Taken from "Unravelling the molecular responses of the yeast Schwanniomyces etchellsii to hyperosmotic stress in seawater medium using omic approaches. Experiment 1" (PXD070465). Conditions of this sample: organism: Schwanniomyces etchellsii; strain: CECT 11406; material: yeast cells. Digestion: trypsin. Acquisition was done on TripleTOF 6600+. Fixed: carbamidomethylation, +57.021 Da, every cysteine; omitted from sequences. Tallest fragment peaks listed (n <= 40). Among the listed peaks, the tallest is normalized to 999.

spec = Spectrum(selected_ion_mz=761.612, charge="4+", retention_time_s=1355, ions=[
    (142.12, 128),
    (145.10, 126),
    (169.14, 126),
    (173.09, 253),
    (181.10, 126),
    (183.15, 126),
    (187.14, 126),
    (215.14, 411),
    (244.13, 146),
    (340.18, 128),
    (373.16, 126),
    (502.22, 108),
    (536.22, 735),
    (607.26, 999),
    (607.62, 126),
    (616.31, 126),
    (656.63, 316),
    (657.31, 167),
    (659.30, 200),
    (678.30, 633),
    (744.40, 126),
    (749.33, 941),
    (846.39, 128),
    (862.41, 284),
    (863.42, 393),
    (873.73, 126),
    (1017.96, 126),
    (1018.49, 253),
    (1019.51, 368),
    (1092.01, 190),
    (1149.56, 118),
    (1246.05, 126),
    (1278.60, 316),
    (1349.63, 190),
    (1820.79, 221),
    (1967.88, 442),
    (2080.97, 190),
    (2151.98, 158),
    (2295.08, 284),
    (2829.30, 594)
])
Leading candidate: LTPIEFEKDDDTNHHIEFIAAASNCR, probability 90%
Monoisotopic mass: 3042.4141 Da; Share of listed intensity explained: 51%; Bonds covered: 8 of 25; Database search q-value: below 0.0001; Measured neutral mass: 3042.419 Da; Order taken from the database: L1-T2, P3-I4, E5-E17, S23-R26
Ions assigned:
m/z 187.14: a2
m/z 215.14: b2
m/z 244.13: int. KD
m/z 340.18: int. PIE
m/z 536.22: y4
m/z 607.26: y5
m/z 678.30: y6
m/z 749.33: y7
m/z 862.41: y8
m/z 873.73: y22+++
m/z 1017.96: b17++
m/z 2295.08: b19
m/z 2829.30: y24